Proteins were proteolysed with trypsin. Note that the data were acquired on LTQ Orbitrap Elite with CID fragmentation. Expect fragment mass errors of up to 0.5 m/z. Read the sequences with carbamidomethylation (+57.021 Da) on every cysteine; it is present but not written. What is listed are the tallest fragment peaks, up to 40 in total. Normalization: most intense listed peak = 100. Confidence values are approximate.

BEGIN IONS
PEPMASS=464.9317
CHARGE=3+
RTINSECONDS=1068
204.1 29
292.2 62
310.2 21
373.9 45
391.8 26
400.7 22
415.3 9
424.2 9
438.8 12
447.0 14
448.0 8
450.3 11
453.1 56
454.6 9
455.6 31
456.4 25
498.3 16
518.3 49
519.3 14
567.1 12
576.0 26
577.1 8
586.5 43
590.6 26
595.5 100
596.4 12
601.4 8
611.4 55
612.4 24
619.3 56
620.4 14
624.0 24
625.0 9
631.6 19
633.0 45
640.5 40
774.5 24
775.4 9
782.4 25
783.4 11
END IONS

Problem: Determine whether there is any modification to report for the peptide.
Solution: No modifications to list.

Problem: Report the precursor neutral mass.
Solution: Applying (m/z − 1.00728) × 3 yields 1391.773 Da.

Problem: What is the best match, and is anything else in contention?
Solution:
- IERVIYTGKEGK (99%)

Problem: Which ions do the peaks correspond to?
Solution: 204.1 = y2; 310.2 = y6^2+; 391.8 = y7^2+; 498.3 = b4; 518.3 = y5; 519.3 = y5 iso1; 576.0 = y10^2+; 586.5 = b10-H2O^2+; 595.5 = b10^2+; 601.4 = y6-H2O; 611.4 = b5; 612.4 = b5 iso1; 619.3 = y6; 620.4 = y6 iso1; 624.0 = b11^2+; 640.5 = y11^2+; 774.5 = b6; 775.4 = b6 iso1; 782.4 = y7; 783.4 = y7 iso1

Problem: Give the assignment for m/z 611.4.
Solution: m/z 611.4 is labelled b5, which refers to the first 5 residues (IERVI), charge 1+.

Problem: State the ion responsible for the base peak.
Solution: Ion: b10^2+. m/z: 595.5. Corresponds to the first 10 residues (IERVIYTGKE), charge 2+.

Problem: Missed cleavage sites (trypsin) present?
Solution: Uncut after R3 and K9; total 2.

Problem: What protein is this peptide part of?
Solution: Methylcytosine dioxygenase TET2 (TET2, Q6N021), residues 1177 to 1188.